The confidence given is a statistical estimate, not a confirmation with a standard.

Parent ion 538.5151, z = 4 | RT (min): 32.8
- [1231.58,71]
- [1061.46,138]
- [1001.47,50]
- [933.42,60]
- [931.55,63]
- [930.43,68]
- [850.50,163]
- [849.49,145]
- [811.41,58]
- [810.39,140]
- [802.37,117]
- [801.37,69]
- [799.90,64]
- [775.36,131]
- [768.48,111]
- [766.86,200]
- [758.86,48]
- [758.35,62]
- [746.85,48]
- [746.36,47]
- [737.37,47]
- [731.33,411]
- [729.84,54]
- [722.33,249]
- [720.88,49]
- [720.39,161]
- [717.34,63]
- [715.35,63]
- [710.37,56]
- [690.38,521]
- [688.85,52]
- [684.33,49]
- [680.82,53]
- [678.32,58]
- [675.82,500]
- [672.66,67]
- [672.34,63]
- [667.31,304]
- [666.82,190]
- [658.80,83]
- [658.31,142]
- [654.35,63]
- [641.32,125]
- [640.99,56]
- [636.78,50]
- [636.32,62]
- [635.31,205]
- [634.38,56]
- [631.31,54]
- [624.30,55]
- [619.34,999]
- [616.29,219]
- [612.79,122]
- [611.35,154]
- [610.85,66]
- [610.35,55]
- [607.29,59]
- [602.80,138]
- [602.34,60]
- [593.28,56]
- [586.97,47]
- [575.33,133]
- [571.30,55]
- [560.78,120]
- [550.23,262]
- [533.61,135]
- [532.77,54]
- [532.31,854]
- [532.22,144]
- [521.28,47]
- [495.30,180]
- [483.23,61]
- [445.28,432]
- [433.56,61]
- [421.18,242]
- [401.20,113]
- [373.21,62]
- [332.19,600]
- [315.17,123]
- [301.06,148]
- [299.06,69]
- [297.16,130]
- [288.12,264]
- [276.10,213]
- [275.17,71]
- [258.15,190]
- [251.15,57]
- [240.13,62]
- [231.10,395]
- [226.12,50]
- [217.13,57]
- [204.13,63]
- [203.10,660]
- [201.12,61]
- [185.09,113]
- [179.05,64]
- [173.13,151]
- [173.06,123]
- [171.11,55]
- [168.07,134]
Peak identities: y2 +QK at 275.17; y3 +G at 332.19; y4 +L at 445.28; y5 +S at 532.31; y6 +S at 619.34; y7 +A at 690.38; y13(2+) at 688.85; y14(2+) +D at 746.36; y18(3+) at 640.99; b2 +TE at 231.10; b3 +G at 288.12; b4 +L at 401.20; b7 +MKD at 775.36; b12(2+) at 667.31; b13(2+) +Q at 731.33; b14(2+) +A at 766.86; b17(3+) +SSL at 607.29; y2-17 at 258.15; y3-17 at 315.17; b7-17 at 758.35; b12-18(2+) at 658.31; b12-17(2+) at 658.80; b13-18(2+) at 722.33; b15-18(2+) at 801.37; b18-17(2+) at 930.43; a2 at 203.10; a4 at 373.21; internal GL at 171.11; internal SL-28 at 173.13; internal SL at 201.12; y18(3+) M+1 at 641.32
Rank 1: TEGLMKDDRAESQASSLGQK, probability 99%
Elemental formula: C86H147N27O35S; Theoretical neutral mass: 2150.0274 Da; Matched intensity: 52%; From protein: Zinc finger E-box-binding homeobox 1 (ZEB1, P37275); Location: 1089-1108; Taxon: Homo sapiens; Order taken from the database: T1-E2, M5-K6, D8-S12, Q19-K20

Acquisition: Species: Homo sapiens. Enzyme used for proteolysis: trypsin. MS/MS fragmentation: HCD.